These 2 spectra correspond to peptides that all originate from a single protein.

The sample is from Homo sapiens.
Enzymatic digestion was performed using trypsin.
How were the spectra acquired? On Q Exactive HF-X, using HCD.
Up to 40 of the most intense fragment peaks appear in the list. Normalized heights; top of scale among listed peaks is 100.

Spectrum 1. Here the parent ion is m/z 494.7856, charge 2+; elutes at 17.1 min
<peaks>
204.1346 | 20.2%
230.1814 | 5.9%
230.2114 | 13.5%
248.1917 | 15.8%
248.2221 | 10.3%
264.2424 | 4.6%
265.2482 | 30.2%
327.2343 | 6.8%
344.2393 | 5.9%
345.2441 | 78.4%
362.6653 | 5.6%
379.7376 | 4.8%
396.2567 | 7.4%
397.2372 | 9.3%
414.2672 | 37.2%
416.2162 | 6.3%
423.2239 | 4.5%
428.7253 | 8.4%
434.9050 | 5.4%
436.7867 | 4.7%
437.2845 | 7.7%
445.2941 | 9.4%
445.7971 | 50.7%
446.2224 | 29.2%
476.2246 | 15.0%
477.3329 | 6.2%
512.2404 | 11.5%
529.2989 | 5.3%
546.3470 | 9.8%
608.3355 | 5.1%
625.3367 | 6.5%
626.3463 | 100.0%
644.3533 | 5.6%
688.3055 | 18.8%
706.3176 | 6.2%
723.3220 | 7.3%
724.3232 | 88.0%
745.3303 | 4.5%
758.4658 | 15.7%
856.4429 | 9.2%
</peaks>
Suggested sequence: K[Label:2H(4)]K[Label:2H(4)]PDS[Phospho]PPK[Label:2H(4)] [high, 99%]
Labelled peaks: 626.35 -> y6-H3PO4; 724.32 -> y6; 345.24 -> y3; 445.80 -> precursor-H3PO4^2+; 414.27 -> y4-H3PO4; 265.25 -> b2; 248.19 -> y2; 758.47 -> y7-H3PO4; 512.24 -> y4; 248.22 -> b2-NH3; 546.35 -> b5-H3PO4; 856.44 -> y7; 428.73 -> y7^2+; 327.23 -> y3-H2O; 706.32 -> y6-H2O; 477.33 -> b4; 230.18 -> y2-H2O; 362.67 -> y6^2+; 379.74 -> y7-H3PO4^2+

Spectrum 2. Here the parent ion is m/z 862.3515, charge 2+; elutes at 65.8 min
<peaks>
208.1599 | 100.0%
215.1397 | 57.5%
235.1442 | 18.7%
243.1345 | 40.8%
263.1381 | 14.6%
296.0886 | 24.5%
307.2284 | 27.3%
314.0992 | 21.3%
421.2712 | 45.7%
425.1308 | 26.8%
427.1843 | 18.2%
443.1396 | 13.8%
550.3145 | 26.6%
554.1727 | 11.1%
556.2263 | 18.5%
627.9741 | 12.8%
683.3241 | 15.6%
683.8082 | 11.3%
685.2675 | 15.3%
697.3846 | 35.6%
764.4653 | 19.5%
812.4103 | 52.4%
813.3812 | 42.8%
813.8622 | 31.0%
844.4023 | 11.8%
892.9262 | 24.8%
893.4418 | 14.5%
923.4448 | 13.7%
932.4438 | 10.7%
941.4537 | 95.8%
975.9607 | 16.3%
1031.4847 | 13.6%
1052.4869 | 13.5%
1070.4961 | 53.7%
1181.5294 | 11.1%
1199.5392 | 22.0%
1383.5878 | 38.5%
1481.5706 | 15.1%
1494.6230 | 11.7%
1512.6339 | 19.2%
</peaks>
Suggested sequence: IES[Phospho]DEEEDFENVGK[Label:2H(4)] [high, 99%]
Labelled peaks: 208.16 -> y2; 941.45 -> y8; 215.14 -> a2; 1070.50 -> y9; 812.41 -> y7; 421.27 -> y4; 243.13 -> b2; 1383.59 -> y12-H3PO4; 697.38 -> y6; 307.23 -> y3; 550.31 -> y5; 1199.54 -> y10; 1512.63 -> y13-H3PO4; 556.23 -> b5-H3PO4; 427.18 -> b4-H3PO4; 685.27 -> b6-H3PO4; 1481.57 -> y12; 923.44 -> y8-H2O; 1052.49 -> y9-H2O; 1181.53 -> y10-H2O

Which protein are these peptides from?
Remodeling and spacing factor 1 (RSF1, Q96T23).

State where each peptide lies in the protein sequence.
KKPDSPPK (744-751), IESDEEEDFENVGK (1343-1356).

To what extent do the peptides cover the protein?
2%, that is 22 of 1441 residues.